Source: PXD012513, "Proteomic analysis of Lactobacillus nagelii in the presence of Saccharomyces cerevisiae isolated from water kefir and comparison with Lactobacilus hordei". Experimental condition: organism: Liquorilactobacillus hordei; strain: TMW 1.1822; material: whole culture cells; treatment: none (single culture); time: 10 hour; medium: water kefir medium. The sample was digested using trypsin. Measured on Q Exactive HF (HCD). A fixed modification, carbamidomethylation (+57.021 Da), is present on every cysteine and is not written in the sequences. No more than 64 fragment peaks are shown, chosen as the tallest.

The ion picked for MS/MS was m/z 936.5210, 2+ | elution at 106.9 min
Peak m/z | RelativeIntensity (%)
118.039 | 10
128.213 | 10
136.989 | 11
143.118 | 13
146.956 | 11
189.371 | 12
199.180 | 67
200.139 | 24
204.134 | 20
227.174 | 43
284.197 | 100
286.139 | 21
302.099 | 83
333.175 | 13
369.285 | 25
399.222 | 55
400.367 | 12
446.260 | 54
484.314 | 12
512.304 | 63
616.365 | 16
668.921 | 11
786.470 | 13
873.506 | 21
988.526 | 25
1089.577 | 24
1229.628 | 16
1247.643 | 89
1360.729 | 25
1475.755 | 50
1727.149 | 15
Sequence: IIGIDLGTTN[Deamidated]SAVAVLEGK
Assignment confidence: high, 99%
Mods: deamidation on N10 | Elemental formula: C82H142N20O29 | Bonds covered: 13 of 18 | Precursor neutral mass: 1871.027 Da | Residues the ladder does not order: G7-T8, A12-V13, A14-V15, G18-K19
Fragment annotation:
199.180 a(2)
204.134 y(2)
227.174 b(2)
284.197 b(3)
286.139 int GID
333.175 y(3)
399.222 int IGID
446.260 y(4)
484.314 a(5)
512.304 b(5)
616.365 y(6)
786.470 y(8)
873.506 y(9)
988.526 y(10)
1089.577 y(11)
1229.628 y(13)-H2O
1247.643 y(13)
1360.729 y(14)
1475.755 y(15)